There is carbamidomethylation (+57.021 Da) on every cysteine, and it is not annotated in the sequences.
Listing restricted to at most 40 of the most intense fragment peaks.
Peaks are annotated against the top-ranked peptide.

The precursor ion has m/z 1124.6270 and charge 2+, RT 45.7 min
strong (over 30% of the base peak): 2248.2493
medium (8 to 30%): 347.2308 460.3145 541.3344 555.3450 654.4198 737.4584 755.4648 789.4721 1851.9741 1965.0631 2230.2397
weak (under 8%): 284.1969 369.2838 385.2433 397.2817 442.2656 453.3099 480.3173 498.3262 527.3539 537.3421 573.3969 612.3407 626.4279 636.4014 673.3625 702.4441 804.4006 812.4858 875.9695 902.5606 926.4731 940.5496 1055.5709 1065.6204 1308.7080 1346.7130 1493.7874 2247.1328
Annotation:
- 284.1969: b3
- 347.2308: y3
- 369.2838: a4
- 385.2433: internal-LITG
- 397.2817: b4
- 460.3145: y4
- 480.3173: b5-H2O
- 498.3262: b5
- 527.3539: a6
- 537.3421: b6-H2O
- 555.3450: b6
- 573.3969: y5
- 626.4279: a7
- 636.4014: b7-H2O
- 654.4198: b7
- 702.4441: y6
- 737.4584: b8-H2O
- 755.4648: b8
- 789.4721: y7
- 812.4858: b9
- 875.9695: y17(2+)
- 902.5606: y8
- 940.5496: b10
- 1055.5709: b11
- 1065.6204: y9
- 1308.7080: y12
- 1346.7130: b14
- 1493.7874: y14
- 1851.9741: y18
- 1965.0631: y19
- 2248.2493: prec
Assignment: VALITGVTGQDGAYLSELLLSK (0.99)
PTMs: none | Calculated monoisotopic mass: 2247.2362 Da | Error: +1.4 ppm | Matched intensity: 86% | Cleavages seen: 16 of 21 | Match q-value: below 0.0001 | Neutral mass: 2247.239 Da

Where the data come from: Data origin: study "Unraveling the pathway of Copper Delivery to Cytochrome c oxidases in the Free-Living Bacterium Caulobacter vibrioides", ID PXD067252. Sample: Caulobacter vibrioides NA1000. The sample: strain: NA1000; material: whole cells. The digest was prepared with trypsin. These spectra were measured on timsTOF Pro.